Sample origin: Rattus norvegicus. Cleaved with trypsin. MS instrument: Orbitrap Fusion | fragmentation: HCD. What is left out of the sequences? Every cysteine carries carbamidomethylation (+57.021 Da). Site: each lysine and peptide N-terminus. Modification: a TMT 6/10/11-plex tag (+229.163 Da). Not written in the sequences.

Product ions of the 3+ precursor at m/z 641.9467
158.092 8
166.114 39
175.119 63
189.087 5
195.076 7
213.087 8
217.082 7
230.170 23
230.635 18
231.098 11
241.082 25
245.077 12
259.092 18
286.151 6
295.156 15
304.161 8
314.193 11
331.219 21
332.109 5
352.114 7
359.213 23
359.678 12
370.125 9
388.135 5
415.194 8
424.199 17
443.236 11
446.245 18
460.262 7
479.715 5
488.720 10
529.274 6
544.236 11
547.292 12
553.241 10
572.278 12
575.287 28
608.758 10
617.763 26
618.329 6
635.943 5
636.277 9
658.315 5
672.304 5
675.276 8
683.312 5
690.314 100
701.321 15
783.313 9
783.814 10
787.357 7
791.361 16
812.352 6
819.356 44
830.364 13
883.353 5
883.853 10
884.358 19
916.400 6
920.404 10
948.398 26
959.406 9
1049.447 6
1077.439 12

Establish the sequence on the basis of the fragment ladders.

Precursor at m/z 641.9467 and 3+, hence neutral mass 1922.818 Da.

The y ions, taken from the C-terminus, build up from water plus a proton (19.018):
y1 175.119: +156.101 = R
y2 331.219: +156.100 = R
y3 460.262: +129.043 = E
Gap from the last y ion to MH+: 1463.56 = an unread stretch

In the b series, reading runs from the N-terminus and begins at a proton (1.007):
b1 359.213: +358.206 = E with the terminal +229.16
b2 446.245: +87.032 = S
b3 575.287: +129.042 = E
b4 690.314: +115.027 = D
b5 819.356: +129.042 = E
b6 948.398: +129.042 = E
b7 1077.439: +129.041 = E

From b 1077.439, y 460.262 and the neutral mass: 387.13 = an unread stretch

Partial sequence: ESEDEEE<387.13>ERR.

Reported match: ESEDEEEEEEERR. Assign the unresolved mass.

387.13: EEE, 387.128 by calculation
The peptide's calculated mass is 1922.818 Da.

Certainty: almost certain
Ion assignments:
175.119	y1
331.219	y2
166.114	y2²⁺
460.262	y3
230.635	y3²⁺
295.156	y4²⁺
359.678	y5²⁺
424.199	y6²⁺
488.720	y7²⁺
553.241	y8²⁺
617.763	y9²⁺
675.276	y10²⁺
783.313	y12²⁺
359.213	b1
446.245	b2
575.287	b3
690.314	b4
819.356	b5
948.398	b6
1077.439	b7
158.092	y1-NH3
314.193	y2-NH3
443.236	y3-NH3
572.278	y4-NH3
286.151	y4-H2O²⁺
701.321	y5-NH3
830.364	y6-NH3
415.194	y6-H2O²⁺
959.406	y7-NH3
479.715	y7-H2O²⁺
544.236	y8-H2O²⁺
608.758	y9-H2O²⁺
672.304	b4-H2O
547.292	a3
791.361	a5
920.404	a6
1049.447	a7
635.943	precursor-H2O³⁺
636.277	precursor-NH3³⁺
189.087	internal-SE-CO
217.082	internal-SE
231.098	internal-EE-CO
241.082	internal-EE-H2O
245.077	internal-ED
259.092	internal-EE
332.109	internal-SED
370.125	internal-EEE-H2O
388.135	internal-EEE
230.170	intact tag
783.814	y12²⁺ iso1